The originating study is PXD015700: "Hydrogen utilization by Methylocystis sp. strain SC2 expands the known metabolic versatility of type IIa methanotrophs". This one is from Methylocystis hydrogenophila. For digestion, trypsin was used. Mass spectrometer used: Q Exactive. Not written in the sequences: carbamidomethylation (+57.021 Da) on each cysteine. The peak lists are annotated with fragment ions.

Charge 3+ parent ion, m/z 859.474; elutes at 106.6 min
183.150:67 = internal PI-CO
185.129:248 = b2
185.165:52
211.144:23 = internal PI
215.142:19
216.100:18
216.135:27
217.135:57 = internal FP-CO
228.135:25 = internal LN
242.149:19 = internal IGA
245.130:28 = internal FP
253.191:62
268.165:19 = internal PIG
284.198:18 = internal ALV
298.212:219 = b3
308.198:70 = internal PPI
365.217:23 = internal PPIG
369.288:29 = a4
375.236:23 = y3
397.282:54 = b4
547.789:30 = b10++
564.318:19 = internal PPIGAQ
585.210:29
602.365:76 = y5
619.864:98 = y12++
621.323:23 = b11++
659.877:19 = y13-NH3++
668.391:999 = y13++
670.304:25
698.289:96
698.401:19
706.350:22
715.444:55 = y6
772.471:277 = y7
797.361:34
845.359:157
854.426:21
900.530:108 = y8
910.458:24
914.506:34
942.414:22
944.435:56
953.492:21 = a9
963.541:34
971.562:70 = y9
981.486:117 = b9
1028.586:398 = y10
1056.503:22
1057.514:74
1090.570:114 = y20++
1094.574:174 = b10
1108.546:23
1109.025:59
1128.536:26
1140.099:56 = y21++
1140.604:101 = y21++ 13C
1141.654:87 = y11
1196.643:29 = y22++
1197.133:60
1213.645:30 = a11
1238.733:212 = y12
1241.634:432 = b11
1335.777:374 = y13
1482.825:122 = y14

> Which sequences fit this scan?
LALVGETCHIFPPIGAQGLNLSLR - 99%

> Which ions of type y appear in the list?
y3, y5, y6, y7, y8, y9, y10, y11, y12, y13, y14, y20, y21 and y22.